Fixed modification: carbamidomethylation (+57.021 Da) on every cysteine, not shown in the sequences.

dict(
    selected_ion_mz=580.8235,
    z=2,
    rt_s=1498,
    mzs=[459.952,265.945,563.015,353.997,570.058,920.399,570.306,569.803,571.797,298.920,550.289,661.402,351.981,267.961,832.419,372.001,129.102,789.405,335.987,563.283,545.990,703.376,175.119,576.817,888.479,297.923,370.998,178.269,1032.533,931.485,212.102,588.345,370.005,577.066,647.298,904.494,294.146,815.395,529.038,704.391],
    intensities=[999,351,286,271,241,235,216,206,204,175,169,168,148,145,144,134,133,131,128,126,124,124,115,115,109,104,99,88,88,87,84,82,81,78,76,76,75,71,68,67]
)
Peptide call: KQQDPYLLR
Confidence: 90%
Not ruled out: none
Modifications: none | Molecular formula: C52H85N15O15 | Mass error: -2.2 ppm | Bonds covered: 4 of 8 | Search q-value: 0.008 | From protein: Transducin beta-like protein 2 (Tbl2, Q9R099) | Location: 310-318 | Protein's organism: Mus musculus | Measured neutral mass: 1159.632 Da | Order not fixed by the main ion series: Q3-D4, P5-L8
Assignments: y1 (175.119); y5 (661.402); y7 (904.494); y8 (1032.533)

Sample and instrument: The sample is from Mus musculus. The study profiles the protein composition of 80S monosomes purified from nine adult mouse tissues to look for tissue-specific ribosome heterogeneity. It also profiles testes at 1, 2, 3 and 4 weeks after birth to follow ribosome composition during testis development. Conditions of this sample: material: testis; time: 4 weeks postnatal; extract: 80S ribosome (monosome) proteins. The digest was prepared with trypsin. Recorded with HCD fragmentation (instrument: Orbitrap Fusion Lumos).